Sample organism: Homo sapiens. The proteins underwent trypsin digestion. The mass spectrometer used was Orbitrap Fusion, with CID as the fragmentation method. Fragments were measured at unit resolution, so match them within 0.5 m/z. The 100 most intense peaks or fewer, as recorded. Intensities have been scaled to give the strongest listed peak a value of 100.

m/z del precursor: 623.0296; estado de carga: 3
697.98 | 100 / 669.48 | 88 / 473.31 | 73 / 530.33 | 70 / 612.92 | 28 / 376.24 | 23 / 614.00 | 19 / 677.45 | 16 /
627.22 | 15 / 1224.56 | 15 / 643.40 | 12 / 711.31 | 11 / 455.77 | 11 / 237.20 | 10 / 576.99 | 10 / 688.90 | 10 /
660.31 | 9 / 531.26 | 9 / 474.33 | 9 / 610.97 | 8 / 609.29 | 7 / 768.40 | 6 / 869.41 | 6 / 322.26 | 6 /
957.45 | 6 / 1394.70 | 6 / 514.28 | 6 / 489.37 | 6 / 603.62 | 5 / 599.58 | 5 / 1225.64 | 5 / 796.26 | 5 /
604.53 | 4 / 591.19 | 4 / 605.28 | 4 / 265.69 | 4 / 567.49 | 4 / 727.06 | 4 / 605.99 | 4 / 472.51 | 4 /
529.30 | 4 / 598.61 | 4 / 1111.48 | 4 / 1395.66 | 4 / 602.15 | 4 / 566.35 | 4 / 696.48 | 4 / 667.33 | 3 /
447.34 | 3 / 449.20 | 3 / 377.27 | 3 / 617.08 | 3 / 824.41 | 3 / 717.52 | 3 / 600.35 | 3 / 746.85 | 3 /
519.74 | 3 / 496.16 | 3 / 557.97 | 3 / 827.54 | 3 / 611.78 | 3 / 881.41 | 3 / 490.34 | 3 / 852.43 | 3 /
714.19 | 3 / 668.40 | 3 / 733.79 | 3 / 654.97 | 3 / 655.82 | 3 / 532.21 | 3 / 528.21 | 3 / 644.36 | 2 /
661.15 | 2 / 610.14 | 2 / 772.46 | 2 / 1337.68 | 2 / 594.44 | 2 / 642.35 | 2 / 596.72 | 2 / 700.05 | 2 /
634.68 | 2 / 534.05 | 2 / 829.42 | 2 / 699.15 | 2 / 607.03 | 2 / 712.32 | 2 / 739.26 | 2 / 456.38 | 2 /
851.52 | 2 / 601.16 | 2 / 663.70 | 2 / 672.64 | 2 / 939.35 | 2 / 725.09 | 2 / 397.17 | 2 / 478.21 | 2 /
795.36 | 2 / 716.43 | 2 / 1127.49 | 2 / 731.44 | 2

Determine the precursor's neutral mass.
Computed: 1866.067 Da. Method: (m/z − 1.00728) × 3.

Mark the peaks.
  697.98 b14++
  669.48 b13++
  473.31 y2
  530.33 y3
  612.92 b12++
  376.24 y1
  677.45 y11++
  627.22 b6
  1224.56 b12
  643.40 y4
  455.77 y7++
  237.20 y2++
  688.90 b14-H2O++
  660.31 b13-H2O++
  531.26 y3 M+1
  474.33 y2 M+1
  609.29 b6-H2O
  957.45 b9
  1394.70 b14
  514.28 b5
  1225.64 b12 M+1
  727.06 y12++
  1111.48 b11
  1395.66 b14 M+1
  377.27 y1 M+1
  644.36 y4 M+1
  610.14 b6-H2O M+1
  1337.68 b13
  829.42 b8
  397.17 b4-H2O

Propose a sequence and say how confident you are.
ELATVLSDQPGLLGPK(tmt) (very strong)

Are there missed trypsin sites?
Missed cleavages: none.

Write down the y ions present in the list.
y1, y2, y3, y4, y7, y11 and y12.